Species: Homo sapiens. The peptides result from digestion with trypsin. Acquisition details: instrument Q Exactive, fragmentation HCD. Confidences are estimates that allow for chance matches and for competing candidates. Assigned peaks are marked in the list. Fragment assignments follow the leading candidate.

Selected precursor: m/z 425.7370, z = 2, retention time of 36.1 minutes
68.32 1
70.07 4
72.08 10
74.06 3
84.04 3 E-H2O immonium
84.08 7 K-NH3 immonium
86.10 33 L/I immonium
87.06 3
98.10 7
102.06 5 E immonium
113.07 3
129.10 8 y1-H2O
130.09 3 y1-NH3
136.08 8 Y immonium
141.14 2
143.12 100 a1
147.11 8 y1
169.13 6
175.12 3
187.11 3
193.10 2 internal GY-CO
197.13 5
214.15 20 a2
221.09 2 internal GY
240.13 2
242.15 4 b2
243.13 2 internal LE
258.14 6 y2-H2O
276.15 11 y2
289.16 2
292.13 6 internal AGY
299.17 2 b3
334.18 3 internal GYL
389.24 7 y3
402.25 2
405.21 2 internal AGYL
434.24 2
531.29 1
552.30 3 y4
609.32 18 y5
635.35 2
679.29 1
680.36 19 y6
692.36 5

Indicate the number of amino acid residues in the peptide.
7 residues in total.

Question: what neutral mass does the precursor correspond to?
From (m/z − 1.00728) × 2 we get 849.459 Da.

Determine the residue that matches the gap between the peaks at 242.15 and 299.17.
The step is 57.02; glycine (G) has residue mass 57.02 and matches it.

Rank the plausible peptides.
(cam)-LAGYLEK
Assignment confidence: 85%
Other contenders: none of these (15%)

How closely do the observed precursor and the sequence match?
theoretical_mz=425.7371; error=-0.2 ppm.

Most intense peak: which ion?
The peak at m/z 143.12 is assigned to a1, which represents the first residue (L), charge 1+, minus CO.

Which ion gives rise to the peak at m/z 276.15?
The ion y2 accounts for m/z 276.15: the last 2 residues (EK), charge 1+.

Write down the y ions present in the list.
y1, y2, y3, y4, y5 and y6.